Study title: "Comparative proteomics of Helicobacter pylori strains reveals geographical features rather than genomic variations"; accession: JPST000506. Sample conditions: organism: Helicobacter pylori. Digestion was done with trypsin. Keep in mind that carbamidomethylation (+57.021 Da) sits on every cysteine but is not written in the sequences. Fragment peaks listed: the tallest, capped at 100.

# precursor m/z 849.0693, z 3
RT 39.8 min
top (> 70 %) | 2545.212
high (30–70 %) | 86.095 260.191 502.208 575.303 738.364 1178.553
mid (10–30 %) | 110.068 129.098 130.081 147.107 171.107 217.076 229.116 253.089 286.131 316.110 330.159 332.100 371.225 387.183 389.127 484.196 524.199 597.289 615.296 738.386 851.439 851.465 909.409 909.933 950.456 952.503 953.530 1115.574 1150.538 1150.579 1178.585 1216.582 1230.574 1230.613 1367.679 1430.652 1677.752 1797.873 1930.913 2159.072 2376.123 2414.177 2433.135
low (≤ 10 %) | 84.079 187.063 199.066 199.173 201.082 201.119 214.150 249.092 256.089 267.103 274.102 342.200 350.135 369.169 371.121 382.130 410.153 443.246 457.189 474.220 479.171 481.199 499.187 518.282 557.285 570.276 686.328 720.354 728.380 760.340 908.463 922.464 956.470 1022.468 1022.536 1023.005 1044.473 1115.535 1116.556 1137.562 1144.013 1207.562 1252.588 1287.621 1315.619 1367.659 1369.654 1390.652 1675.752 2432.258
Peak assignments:
86.095 imm. L/I
274.102 internal GDT
342.200 internal DLI
350.135 internal YGE
369.169 b4-H2O
371.225 y3-H2O
387.183 b4
389.127 internal GDTD
474.220 a5
484.196 b5-H2O
502.208 b5
518.282 y4
557.285 y5-H2O
575.303 y5
597.289 b6-H2O
615.296 b6
720.354 y6-H2O
728.380 b7
738.364 y6
851.439 y7
909.409 y15++
950.456 b9
952.503 y8
1115.574 y9
1178.553 b11
1207.562 y21-H2O++
1216.582 y21++
1230.574 y10
1287.621 a12
1315.619 b12
1367.659 y11
1430.652 b13
1930.913 y16
Candidates:
1. LGDTDLIAEVEHDYTIYGEELK and a sodium ion in place of a proton (+21.982 Da), position not fixed by the fragments (confidence 0.90)
Protein: Urease subunit beta (ureB, P69996); Neutral mass: 2544.186 Da